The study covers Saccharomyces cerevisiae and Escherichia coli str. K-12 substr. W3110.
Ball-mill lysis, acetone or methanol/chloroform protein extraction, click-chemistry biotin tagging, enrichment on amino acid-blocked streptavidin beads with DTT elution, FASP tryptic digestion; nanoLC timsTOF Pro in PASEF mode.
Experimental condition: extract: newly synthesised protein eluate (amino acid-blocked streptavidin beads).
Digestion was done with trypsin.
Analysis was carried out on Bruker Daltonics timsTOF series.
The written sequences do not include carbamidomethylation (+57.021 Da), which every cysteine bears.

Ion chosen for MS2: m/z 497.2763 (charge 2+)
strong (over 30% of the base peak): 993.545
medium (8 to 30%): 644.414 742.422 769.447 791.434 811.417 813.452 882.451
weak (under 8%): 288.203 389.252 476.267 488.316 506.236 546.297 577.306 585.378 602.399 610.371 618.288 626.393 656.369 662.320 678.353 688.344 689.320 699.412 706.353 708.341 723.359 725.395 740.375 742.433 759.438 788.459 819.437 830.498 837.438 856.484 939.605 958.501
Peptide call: YADRVTLR, probability 0.99
Elemental formula: C43H72N14O13
Precursor error: -2.3 ppm
Bonds covered: 4 of 7
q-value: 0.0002
Protein match: Beta-galactosidase (lacZ, P00722)
Position in protein: 286-293
Neutral mass: 992.538 Da
Termini: one end was not made by the enzyme
Stretches of unproven order: Y1-R4
Assigned peaks:
993.545: prec
813.452: y7-NH3
742.422: y6-NH3
488.316: y4
389.252: y3
706.353: b6
689.320: b6-NH3
288.203: y2
506.236: b4
819.437: b7
688.344: b6-H2O